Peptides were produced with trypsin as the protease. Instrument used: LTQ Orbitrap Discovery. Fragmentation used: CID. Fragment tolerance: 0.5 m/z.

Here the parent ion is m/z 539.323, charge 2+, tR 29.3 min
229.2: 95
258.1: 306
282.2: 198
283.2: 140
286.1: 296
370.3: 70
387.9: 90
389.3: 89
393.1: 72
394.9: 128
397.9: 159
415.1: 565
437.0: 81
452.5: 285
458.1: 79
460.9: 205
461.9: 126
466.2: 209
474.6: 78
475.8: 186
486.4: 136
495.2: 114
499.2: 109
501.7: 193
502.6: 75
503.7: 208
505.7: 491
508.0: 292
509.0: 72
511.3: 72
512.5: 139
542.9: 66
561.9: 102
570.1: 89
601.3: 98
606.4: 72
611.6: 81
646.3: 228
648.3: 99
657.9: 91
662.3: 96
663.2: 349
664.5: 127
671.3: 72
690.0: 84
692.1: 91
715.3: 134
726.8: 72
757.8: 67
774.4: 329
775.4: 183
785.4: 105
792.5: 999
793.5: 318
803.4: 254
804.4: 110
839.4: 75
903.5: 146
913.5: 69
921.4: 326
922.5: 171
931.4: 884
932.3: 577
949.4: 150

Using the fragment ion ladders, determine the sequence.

In neutral form, the 2+ precursor at m/z 539.323 has a mass of 1076.631 Da.

y ions in order from the C-terminus, measured from water plus a proton (19.018):
y 663.2: +644.2 = a gap of unknown composition
y 792.5: +129.3 = E
y 921.4: +128.9 = E
Going from the last y ion to the whole peptide (MH+): 156.2 = V with the terminal +57.02

Reading the b ions from the N-terminus, with a proton (1.007) as the start:
b2 286.1: +285.1 = possibly E + R, or V + W (order not shown)
b3 415.1: +129.0 = E
b 803.4: +388.3 = a gap of unknown composition
b 931.4: +128.0 = K/Q
Delta mass, final b ion to full peptide (MH+ minus water): 128.2 = K/Q

So far the sequence reads (cam)-VEE[388.3 Da](K/Q)(K/Q), with masses in place of the unread parts.

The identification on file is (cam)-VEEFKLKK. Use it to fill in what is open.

388.3 = FKL (calculated 388.247)
Its calculated mass is 1076.623 Da, and the precursor gives 1076.631.

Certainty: strong
Annotated peaks:
- a2, 258.1
- b2, 286.1
- y3-H2O, 370.3
- b3, 415.1
- y5, 663.2
- b6-H2O, 785.4
- y6, 792.5
- y6 13C, 793.5
- b6, 803.4
- b6 13C, 804.4
- b7-H2O, 913.5
- y7, 921.4
- y7 13C, 922.5
- b7, 931.4
- b7 13C, 932.3